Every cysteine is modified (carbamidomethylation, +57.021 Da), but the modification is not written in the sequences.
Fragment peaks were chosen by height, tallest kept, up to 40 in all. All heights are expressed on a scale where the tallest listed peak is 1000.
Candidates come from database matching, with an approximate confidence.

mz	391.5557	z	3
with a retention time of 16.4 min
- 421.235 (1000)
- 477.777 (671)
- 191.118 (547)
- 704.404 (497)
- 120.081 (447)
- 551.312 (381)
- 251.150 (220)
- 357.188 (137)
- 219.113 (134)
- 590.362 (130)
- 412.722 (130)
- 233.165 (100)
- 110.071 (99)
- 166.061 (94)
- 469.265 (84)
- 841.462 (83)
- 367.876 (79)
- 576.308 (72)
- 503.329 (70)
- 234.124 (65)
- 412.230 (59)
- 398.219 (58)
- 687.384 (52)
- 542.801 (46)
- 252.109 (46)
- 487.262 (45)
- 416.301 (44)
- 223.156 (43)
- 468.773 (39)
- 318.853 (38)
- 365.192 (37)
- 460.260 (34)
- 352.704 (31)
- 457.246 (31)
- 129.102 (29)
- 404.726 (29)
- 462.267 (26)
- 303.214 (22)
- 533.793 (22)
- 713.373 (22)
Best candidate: AFIHNSSLRK
Posterior probability: 0.99
Not ruled out: nothing close
Mods: none
Molecular formula: C52H85N17O14
Calculated mass: 1171.6462 Da
Neutral mass: 1171.645 Da
Residues whose order the peaks leave open: R9-K10
Peak annotations: imm. H (110.071) | imm. F (120.081) | y1-H2O (129.102) | a2 (191.118) | b2 (219.113) | internal IH-CO (223.156) | internal IH (251.150) | internal HN (252.109) | y2 (303.214) | y8 3+ (318.853) | y6 2+ (352.704) | internal IHN (365.192) | y9 3+ (367.876) | internal FIH (398.219) | y7-H2O 2+ (412.230) | y7-NH3 2+ (412.722) | y3 (416.301) | y7 2+ (421.235) | y8-H2O 2+ (468.773) | y8 2+ (477.777) | y4 (503.329) | y9-NH3 2+ (542.801) | y9 2+ (551.312) | y5 (590.362) | y6-NH3 (687.384) | y6 (704.404) | y7 (841.462)

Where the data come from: Experimental condition: run type: standard. Fragmentation method: HCD. The sample consists of synthetic peptides.